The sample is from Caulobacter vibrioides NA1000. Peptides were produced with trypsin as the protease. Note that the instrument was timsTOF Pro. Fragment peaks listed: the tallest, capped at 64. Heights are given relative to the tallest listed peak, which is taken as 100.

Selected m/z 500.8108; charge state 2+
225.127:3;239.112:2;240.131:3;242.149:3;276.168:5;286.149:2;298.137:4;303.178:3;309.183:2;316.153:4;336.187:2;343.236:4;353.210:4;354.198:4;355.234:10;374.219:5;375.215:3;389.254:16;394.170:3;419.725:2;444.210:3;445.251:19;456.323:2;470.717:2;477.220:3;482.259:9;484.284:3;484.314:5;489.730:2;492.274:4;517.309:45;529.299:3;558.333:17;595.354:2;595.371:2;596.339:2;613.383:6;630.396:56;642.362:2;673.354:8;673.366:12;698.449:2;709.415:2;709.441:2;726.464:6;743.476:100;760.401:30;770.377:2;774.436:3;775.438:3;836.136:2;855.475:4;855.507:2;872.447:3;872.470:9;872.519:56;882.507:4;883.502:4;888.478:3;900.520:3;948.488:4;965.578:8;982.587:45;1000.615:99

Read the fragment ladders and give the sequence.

Precursor m/z 500.8108 at 2+ works out to 999.607 Da neutral mass.

We read the y series from the C-terminus, starting from water plus a proton (19.018):
y2 276.168: +257.150 = maybe E + K, or R + T; order not shown
y3 389.254: +113.086 = L/I
y4 517.309: +128.055 = Q
y5 630.396: +113.087 = L/I
y6 743.476: +113.080 = L/I
y7 872.519: +129.043 = E
Subtracting the last y ion from MH+: 128.10 = K

From these steps alone: KELLQL<257.150>. I and L are not distinguished.

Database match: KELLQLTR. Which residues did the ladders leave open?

257.150 = TR (calculated 257.149)
Peptide mass: 999.608 Da (calculated).

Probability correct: 99%
Fragment matches: b2-H2O = 240.131, LQ internal = 242.149, y2 = 276.168, a3 = 343.236, b3-NH3 = 354.198, LLQ internal = 355.234, y3 = 389.254, b4 = 484.314, y4 = 517.309, b5-NH3 = 595.354, y5 = 630.396, y6-NH3 = 726.464, y6 = 743.476, y7-NH3 = 855.507, y7 = 872.519, precursor = 1000.615